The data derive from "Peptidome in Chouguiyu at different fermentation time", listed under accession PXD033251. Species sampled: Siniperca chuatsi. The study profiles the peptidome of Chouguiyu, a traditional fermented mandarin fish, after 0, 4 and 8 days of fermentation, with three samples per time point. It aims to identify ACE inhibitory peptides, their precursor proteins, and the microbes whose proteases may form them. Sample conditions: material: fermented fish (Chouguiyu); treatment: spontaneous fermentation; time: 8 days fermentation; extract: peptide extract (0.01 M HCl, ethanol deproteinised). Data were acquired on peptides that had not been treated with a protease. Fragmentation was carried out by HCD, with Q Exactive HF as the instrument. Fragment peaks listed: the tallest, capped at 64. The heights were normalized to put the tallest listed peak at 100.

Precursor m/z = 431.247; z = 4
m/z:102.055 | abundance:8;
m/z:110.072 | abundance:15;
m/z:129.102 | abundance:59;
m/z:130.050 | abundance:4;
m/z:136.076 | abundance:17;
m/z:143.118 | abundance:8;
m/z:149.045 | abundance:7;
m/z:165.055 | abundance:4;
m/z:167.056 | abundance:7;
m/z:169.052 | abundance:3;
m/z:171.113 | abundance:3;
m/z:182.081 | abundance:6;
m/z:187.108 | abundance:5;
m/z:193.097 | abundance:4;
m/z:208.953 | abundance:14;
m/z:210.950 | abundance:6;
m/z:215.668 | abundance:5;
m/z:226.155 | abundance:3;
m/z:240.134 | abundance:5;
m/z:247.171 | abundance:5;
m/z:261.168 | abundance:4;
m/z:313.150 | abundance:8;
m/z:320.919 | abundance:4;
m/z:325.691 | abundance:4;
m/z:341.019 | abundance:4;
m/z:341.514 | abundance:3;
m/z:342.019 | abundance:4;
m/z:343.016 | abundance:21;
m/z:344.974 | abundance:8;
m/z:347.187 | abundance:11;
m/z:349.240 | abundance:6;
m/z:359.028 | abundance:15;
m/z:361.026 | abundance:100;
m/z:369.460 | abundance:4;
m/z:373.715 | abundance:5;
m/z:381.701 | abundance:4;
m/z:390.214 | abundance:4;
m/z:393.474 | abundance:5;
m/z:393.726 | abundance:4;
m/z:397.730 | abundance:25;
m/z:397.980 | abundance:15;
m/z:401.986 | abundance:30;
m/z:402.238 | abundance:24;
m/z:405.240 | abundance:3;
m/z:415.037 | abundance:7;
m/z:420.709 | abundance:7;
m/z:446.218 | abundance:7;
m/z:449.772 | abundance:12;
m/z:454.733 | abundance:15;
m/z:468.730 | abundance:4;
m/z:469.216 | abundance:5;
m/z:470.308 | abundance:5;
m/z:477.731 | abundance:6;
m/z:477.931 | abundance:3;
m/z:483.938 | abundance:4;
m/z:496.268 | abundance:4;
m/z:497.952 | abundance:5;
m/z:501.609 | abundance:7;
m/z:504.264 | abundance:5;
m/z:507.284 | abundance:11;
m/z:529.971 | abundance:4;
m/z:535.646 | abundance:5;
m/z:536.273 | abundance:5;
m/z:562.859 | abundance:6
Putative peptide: KRHVEEEVKAKNALA
How sure: 0.90
Chemical formula: C74H128N24O23
Calculated monoisotopic mass: 1720.9584 Da
Bond coverage: 6 of 14
Stretches of unproven order: K1-V4, K9-A13, L14-A15
What each peak is: 102.055 [imm E] | 110.072 [imm H] | 261.168 [b(4)++] | 325.691 [b(5)++] | 381.701 [b(6)-NH3++] | 390.214 [b(6)++] | 405.240 [b(3)-NH3] | 446.218 [b(7)-NH3++] | 454.733 [b(7)++] | 504.264 [b(8)++] | 507.284 [b(13)+++]